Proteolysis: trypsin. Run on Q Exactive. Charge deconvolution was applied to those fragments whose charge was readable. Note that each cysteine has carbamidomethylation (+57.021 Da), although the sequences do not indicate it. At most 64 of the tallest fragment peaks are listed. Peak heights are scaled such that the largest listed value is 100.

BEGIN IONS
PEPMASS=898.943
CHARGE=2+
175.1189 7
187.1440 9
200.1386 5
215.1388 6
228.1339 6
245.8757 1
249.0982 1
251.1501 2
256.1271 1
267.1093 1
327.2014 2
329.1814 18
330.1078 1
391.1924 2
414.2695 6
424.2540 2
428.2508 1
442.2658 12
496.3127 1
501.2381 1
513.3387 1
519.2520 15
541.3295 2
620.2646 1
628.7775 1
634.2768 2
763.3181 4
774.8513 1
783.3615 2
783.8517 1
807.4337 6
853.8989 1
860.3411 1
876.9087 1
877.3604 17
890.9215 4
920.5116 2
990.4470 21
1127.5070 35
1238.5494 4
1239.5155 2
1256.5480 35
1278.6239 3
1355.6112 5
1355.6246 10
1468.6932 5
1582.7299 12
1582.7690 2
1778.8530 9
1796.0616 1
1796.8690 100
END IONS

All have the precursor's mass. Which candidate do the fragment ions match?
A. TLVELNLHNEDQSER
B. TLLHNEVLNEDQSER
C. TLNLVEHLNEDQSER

C; TLNLVEHLNEDQSER. A count of matched b and y ions gives 11 for A, 12 for B and 20 for C.

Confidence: 0.99
Labelled peaks: 175.1189 y1, 187.1440 a2, 200.1386 internal LN-CO, 215.1388 b2, 228.1339 internal LN, 249.0982 internal EH-H2O, 251.1501 internal HL, 267.1093 internal EH, 327.2014 internal NLV, 329.1814 b3, 391.1924 y3, 414.2695 a4, 424.2540 b4-H2O, 442.2658 b4, 501.2381 y4-H2O, 513.3387 a5, 519.2520 y4, 541.3295 b5, 620.2646 y10-NH3(2+), 628.7775 y10(2+), 634.2768 y5, 763.3181 y6, 783.3615 y13-NH3(2+), 807.4337 b7, 860.3411 y7-NH3, 877.3604 y7, 920.5116 b8, 990.4470 y8, 1127.5070 y9, 1238.5494 y10-H2O, 1239.5155 y10-NH3, 1256.5480 y10, 1278.6239 b11, 1355.6246 y11, 1468.6932 y12, 1582.7299 y13, 1796.8690 prec